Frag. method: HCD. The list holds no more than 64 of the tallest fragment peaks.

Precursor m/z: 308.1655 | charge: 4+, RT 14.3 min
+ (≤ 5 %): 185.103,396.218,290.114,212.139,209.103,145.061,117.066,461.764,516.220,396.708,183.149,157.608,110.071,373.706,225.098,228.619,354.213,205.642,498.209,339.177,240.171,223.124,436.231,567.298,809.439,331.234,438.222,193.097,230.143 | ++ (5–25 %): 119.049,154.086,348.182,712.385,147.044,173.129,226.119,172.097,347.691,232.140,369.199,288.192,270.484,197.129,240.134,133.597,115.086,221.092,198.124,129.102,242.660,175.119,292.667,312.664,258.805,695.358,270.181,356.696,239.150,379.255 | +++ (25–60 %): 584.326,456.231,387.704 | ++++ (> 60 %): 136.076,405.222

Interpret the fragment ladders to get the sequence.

The precursor ion at m/z 308.1655 carries charge 4+, so its neutral mass is 1228.633 Da.

y series, read from the C-terminus, beginning at water plus a proton (19.018):
y1 175.119: +156.101 = R
y2 232.140: +57.021 = G
y3 369.199: +137.059 = H
y4 456.231: +87.032 = S
y5 584.326: +128.095 = K
y6 712.385: +128.059 = Q
y7 809.439: +97.054 = P
Difference between MH+ and the last y ion: 420.20 = a gap (residues unknown)

Combined: [420.20]PQKSHGR. These steps give only the mass of each gap.

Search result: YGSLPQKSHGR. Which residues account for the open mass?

YGSL weighs 420.201, for the gap of 420.20.
Calculated mass 1228.631 Da; observed 1228.633 Da.

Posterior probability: 99%
Matched peaks: imm(H) 110.071, int(GS-CO) 117.066, imm(Y) 136.076, int(GS) 145.061, y1 175.119, y3++ 185.103, a2 193.097, int(PQ-CO) 198.124, b2 221.092, int(SH) 225.098, int(PQ) 226.119, y4++ 228.619, y2 232.140, y7+++ 270.484, b3-H2O 290.114, y5++ 292.667, y6-H2O++ 347.691, y6-NH3++ 348.182, int(PQK) 354.213, y6++ 356.696, y3 369.199, y7-H2O++ 396.218, y7-NH3++ 396.708, y7++ 405.222, y4-H2O 438.222, y4 456.231, y8++ 461.764, y5-NH3 567.298, y5 584.326, y6-NH3 695.358, y6 712.385, y7 809.439